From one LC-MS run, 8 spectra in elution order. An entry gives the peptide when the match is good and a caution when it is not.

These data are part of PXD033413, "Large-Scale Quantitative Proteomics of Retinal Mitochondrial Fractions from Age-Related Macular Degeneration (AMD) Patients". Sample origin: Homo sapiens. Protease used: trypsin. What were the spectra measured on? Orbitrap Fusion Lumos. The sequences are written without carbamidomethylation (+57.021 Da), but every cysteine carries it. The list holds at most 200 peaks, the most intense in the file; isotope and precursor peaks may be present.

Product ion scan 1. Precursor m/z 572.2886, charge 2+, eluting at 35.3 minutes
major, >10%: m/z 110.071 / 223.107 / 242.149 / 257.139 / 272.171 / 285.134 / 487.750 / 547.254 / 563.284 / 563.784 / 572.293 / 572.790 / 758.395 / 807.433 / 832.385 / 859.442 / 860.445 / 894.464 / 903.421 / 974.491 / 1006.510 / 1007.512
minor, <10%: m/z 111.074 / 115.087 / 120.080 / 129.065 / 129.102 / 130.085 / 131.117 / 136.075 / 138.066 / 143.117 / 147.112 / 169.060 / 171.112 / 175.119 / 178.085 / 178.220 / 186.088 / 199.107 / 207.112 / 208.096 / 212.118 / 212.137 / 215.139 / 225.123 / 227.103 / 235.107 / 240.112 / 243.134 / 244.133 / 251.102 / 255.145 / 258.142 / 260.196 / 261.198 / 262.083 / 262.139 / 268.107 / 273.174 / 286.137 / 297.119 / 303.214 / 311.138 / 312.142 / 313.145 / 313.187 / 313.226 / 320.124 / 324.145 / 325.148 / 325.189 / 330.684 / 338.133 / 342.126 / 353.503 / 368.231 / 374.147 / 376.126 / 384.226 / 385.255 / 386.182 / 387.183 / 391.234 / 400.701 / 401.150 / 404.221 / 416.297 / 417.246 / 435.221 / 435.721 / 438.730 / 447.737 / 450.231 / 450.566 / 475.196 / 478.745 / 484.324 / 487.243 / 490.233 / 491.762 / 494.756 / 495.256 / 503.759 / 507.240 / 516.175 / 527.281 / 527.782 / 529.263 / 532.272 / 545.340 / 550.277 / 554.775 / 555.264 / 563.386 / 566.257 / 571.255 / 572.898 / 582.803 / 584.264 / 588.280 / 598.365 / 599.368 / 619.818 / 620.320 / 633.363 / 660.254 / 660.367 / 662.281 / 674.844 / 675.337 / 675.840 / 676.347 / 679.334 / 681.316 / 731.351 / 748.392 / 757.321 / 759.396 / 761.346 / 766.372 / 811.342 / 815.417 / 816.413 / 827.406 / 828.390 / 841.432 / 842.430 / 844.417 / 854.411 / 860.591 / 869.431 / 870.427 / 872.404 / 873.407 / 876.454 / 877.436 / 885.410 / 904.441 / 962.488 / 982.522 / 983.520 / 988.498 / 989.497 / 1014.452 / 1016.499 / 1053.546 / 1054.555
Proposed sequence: HFTCNVLPR
How sure: 0.99
Molecular formula: C50H78N16O13S; Order not fixed by the main ion series: none
Matched peaks:
m/z 110.071: imm H
m/z 111.074: imm H M+1
m/z 120.080: imm F
m/z 175.119: y(1)
m/z 255.145: y(2)-NH3
m/z 257.139: a(2)
m/z 258.142: a(2) M+1
m/z 262.083: internal-TC
m/z 272.171: y(2)
m/z 273.174: y(2) M+1
m/z 285.134: b(2)
m/z 286.137: b(2) M+1
m/z 368.231: y(3)-NH3
m/z 374.147: internal-CNV
m/z 376.126: internal-TCN
m/z 385.255: y(3)
m/z 386.182: b(3)
m/z 387.183: b(3) M+1
m/z 475.196: internal-TCNV
m/z 484.324: y(4)
m/z 494.756: y(8)-H2O++
m/z 495.256: y(8)-H2O++ M+1
m/z 503.759: y(8)++
m/z 563.284: prec-H2O++
m/z 563.784: prec-H2O++ M+1
m/z 572.293: prec++
m/z 572.790: prec++ M+1
m/z 598.365: y(5)
m/z 599.368: y(5) M+1
m/z 660.254: b(5)
m/z 758.395: y(6)
m/z 759.396: y(6) M+1
m/z 841.432: y(7)-H2O
m/z 842.430: y(7)-H2O M+1
m/z 844.417: a(7)
m/z 859.442: y(7)
m/z 860.445: y(7) M+1
m/z 872.404: b(7)
m/z 873.407: b(7) M+1
m/z 988.498: y(8)-H2O
m/z 989.497: y(8)-H2O M+1
m/z 1006.510: y(8)
m/z 1007.512: y(8) M+1
Probably co-isolated: GIPEDKNPFK [z=2] - y(1) 147.112, b(2) 171.112, y(3) 391.234, y(6) 748.392, y(7) 877.436, y(8) 974.491

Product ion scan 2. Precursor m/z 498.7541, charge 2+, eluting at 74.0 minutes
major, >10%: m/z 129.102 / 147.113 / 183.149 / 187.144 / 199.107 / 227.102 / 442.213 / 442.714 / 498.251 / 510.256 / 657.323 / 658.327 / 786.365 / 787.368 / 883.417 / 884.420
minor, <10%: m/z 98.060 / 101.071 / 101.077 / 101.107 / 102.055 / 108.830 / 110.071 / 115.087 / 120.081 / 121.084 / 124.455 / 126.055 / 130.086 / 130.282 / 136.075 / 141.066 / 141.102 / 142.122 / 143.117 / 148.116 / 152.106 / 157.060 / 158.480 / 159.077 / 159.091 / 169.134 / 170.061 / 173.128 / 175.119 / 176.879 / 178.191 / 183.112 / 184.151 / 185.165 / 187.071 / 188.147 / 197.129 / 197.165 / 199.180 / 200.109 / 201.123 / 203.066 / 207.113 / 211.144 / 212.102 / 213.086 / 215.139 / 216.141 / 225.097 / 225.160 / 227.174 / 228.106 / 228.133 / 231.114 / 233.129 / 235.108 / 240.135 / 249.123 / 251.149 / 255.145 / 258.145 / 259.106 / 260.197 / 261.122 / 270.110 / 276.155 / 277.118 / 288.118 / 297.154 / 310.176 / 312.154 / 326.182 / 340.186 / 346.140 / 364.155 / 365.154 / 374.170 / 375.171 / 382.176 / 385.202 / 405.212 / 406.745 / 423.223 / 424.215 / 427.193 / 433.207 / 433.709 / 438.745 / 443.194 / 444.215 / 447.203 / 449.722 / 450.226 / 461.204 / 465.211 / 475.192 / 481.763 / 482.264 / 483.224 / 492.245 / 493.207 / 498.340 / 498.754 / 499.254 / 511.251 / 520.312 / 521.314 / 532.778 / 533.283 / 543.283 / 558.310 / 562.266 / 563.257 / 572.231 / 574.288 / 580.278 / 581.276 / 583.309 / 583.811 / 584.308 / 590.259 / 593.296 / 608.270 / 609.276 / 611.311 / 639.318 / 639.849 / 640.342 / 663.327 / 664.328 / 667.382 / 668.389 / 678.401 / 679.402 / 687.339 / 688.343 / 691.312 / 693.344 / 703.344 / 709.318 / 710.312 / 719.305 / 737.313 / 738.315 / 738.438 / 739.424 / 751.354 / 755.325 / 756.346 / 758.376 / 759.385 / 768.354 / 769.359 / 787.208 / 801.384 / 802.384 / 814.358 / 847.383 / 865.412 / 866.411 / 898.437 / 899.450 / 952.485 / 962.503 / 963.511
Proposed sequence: LPEFSFEK
How sure: 0.99
Molecular formula: C48H69N9O14; Order not fixed by the main ion series: none
Matched peaks:
m/z 101.107: imm K
m/z 102.055: imm E
m/z 120.081: imm F
m/z 121.084: imm F M+1
m/z 129.102: y(1)-H2O
m/z 130.086: y(1)-NH3
m/z 147.113: y(1)
m/z 148.116: y(1) M+1
m/z 183.149: a(2)
m/z 184.151: a(2) M+1
m/z 199.107: internal-PE-CO
m/z 200.109: internal-PE-CO M+1
m/z 207.113: internal-FS-CO
m/z 211.144: b(2)
m/z 227.102: internal-PE
m/z 228.106: internal-PE M+1
m/z 235.108: internal-FS
m/z 249.123: internal-EF-CO
m/z 258.145: y(2)-H2O
m/z 259.106: internal-EF-H2O
m/z 276.155: y(2)
m/z 277.118: internal-EF
m/z 340.186: b(3)
m/z 374.170: internal-PEF
m/z 375.171: internal-PEF M+1
m/z 382.176: internal-FSF
m/z 405.212: y(3)-H2O
m/z 423.223: y(3)
m/z 433.207: y(7)-H2O++
m/z 433.709: y(7)-H2O++ M+1
m/z 442.213: y(7)++
m/z 442.714: y(7)++ M+1
m/z 461.204: internal-PEFS
m/z 492.245: y(4)-H2O
m/z 498.754: prec++
m/z 499.254: prec++ M+1
m/z 510.256: y(4)
m/z 574.288: b(5)
m/z 608.270: internal-PEFSF
m/z 609.276: internal-PEFSF M+1
m/z 639.318: y(5)-H2O
m/z 657.323: y(5)
m/z 658.327: y(5) M+1
m/z 703.344: b(6)-H2O
m/z 737.313: internal-PEFSFE
m/z 738.315: internal-PEFSFE M+1
m/z 768.354: y(6)-H2O
m/z 769.359: y(6)-H2O M+1
m/z 786.365: y(6)
m/z 787.368: y(6) M+1
m/z 865.412: y(7)-H2O
m/z 866.411: y(7)-H2O M+1
m/z 883.417: y(7)
m/z 884.420: y(7) M+1

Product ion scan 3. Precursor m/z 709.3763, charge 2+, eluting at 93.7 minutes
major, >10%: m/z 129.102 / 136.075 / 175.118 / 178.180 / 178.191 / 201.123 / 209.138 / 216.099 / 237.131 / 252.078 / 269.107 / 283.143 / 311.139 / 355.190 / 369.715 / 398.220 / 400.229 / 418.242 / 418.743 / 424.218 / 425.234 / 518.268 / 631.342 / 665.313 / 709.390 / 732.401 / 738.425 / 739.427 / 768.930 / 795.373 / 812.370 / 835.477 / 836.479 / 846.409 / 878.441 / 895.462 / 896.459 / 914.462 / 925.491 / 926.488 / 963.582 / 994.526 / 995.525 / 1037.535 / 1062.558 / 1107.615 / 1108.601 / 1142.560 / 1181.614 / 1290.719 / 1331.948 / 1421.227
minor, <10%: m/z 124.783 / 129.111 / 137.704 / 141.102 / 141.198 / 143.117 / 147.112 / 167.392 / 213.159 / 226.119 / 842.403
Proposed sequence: FYLVYTIQTNR
How sure: 0.99
Molecular formula: C67H100N16O18; Order not fixed by the main ion series: F1-Y2, Q8-N10
Matched peaks:
m/z 136.075: imm Y
m/z 175.118: y(1)
m/z 283.143: a(2)
m/z 311.139: b(2)
m/z 424.218: b(3)
m/z 518.268: y(4)
m/z 631.342: y(5)
m/z 732.401: y(6)
m/z 878.441: y(7)-NH3
m/z 895.462: y(7)
m/z 896.459: y(7) M+1
m/z 994.526: y(8)
m/z 995.525: y(8) M+1
m/z 1107.615: y(9)

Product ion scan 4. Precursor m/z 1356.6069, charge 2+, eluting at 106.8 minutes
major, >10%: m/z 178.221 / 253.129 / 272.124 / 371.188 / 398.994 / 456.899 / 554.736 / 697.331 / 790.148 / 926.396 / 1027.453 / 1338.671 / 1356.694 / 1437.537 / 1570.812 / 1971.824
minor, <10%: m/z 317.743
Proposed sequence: AAEVPSSVIEDCDNVVTGGDPFYDR
How sure: 0.90
Molecular formula: C115H174N30O44S; Order not fixed by the main ion series: A1-E3, P5-V8, I9-V16, G18-D20, P21-R25
Matched peaks:
m/z 272.124: b(3)
m/z 371.188: b(4)
m/z 697.331: y(5)
m/z 926.396: y(8)
m/z 1027.453: y(9)
m/z 1971.824: y(17)

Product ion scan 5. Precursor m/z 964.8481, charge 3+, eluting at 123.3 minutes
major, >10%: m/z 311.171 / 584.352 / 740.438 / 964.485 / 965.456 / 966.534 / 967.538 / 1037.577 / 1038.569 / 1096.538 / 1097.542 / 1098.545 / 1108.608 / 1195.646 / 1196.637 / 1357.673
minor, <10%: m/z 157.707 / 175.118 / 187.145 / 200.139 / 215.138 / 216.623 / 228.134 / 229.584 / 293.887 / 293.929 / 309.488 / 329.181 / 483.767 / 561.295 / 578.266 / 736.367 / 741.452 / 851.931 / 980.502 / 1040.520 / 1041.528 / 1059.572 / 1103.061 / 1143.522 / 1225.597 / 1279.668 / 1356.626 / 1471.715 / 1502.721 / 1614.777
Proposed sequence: NLTYFGVVHGPSAQLLSAAPEGVPLAQR
How sure: 0.90
Molecular formula: C131H206N36O38; Order not fixed by the main ion series: N1-L2, Y4-Q14, P20-E21, G22-V23, P24-Q27
Matched peaks:
m/z 175.118: y(1)
m/z 187.145: internal-LT-CO
m/z 200.139: a(2)
m/z 215.138: internal-LT
m/z 228.134: b(2)
m/z 311.171: b(3)-H2O
m/z 329.181: b(3)
m/z 483.767: y(9)++
m/z 584.352: y(5)
m/z 736.367: b(14)++
m/z 740.438: y(7)
m/z 966.534: y(9)
m/z 967.538: y(9) M+1
m/z 1037.577: y(10)
m/z 1108.608: y(11)
m/z 1195.646: y(12)
m/z 1471.715: b(14)

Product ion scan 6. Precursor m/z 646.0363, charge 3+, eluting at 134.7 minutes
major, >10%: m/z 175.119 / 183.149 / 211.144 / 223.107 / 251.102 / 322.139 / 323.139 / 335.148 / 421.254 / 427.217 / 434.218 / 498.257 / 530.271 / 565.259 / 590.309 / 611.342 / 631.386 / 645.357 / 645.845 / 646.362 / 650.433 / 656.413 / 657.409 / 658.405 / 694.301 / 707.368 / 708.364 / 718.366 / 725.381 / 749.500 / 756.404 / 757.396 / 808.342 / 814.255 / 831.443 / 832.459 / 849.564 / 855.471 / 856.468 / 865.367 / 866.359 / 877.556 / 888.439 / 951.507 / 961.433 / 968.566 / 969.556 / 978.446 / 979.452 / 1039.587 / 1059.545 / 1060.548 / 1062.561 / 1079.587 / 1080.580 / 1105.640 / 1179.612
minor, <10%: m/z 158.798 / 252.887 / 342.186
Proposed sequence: RPLLGIVQPMLQGIMNR
How sure: 0.90
Molecular formula: C85H150N26O21S2; Order not fixed by the main ion series: R1-I6, P9-M10, G13-N16
Matched peaks:
m/z 175.119: y(1)
m/z 342.186: internal-PML
m/z 530.271: y(9)++
m/z 590.309: y(5)
m/z 650.433: b(6)
m/z 718.366: y(6)
m/z 749.500: b(7)
m/z 831.443: y(7)
m/z 849.564: a(8)
m/z 877.556: b(8)
m/z 1059.545: y(9)
m/z 1060.548: y(9) M+1
m/z 1105.640: b(10)

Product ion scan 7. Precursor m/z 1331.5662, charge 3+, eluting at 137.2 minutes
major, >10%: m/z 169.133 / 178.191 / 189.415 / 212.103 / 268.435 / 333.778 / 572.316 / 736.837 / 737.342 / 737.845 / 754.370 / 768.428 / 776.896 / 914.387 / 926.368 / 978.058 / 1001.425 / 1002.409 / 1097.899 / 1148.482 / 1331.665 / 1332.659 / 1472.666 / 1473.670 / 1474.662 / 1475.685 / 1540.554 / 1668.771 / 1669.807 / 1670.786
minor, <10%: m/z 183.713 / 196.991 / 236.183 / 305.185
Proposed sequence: NAAESSNGCSNNMNACQQICLPVPGGLFSCACATGFK
How sure: 0.60
Matched peaks:
m/z 212.103: internal-PGG
m/z 736.837: y(14)++
m/z 737.342: y(14)++ M+1
m/z 737.845: y(14)++ M+2
m/z 914.387: y(8)
m/z 1001.425: y(9)
m/z 1148.482: y(10)
m/z 1472.666: y(14)
m/z 1473.670: y(14) M+1
m/z 1474.662: y(14) M+2
m/z 1668.771: y(16)

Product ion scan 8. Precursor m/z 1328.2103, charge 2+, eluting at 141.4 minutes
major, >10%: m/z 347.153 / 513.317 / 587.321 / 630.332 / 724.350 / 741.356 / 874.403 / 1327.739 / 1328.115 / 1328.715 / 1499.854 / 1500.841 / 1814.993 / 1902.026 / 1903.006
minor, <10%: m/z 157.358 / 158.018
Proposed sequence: GPLQTASVSPSMPFSASLLGTLPIGAR
How sure: 0.60
Matched peaks:
m/z 513.317: y(5)
m/z 1499.854: y(15)
m/z 1814.993: y(18)
m/z 1902.026: y(19)